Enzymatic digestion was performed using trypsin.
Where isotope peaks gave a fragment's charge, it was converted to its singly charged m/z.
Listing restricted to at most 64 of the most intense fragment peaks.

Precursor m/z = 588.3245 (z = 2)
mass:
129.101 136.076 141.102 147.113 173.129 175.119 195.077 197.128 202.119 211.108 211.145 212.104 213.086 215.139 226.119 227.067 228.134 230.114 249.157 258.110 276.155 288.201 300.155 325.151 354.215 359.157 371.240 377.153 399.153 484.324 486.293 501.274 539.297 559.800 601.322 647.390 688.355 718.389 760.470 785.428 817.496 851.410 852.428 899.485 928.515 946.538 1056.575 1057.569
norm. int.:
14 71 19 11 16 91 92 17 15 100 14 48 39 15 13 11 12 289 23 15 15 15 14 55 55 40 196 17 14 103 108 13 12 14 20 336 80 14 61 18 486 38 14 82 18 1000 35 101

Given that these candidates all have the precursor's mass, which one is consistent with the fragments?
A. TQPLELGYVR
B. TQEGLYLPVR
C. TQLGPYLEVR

Choose B, TQEGLYLPVR. b and y ions with a match: 3 for A, 9 for B and 3 for C.

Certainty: 99%
Fragment matches: 946.538 (y(8)), 817.496 (y(7)), 647.390 (y(5)), 230.114 (b(2)), 371.240 (y(3)), 484.324 (y(4)), 1057.569 (y(9)-NH3), 175.119 (y(1)), 136.076 (immonium Y), 760.470 (y(6)), 354.215 (y(3)-NH3), 212.104 (b(2)-H2O), 359.157 (b(3)), 213.086 (b(2)-NH3), 1056.575 (y(9)-H2O), 197.128 (int(PV)), 202.119 (a(2)), 258.110 (int(QE)), 211.145 (int(LP)), 399.153 (b(4)-NH3), 300.155 (int(EGL))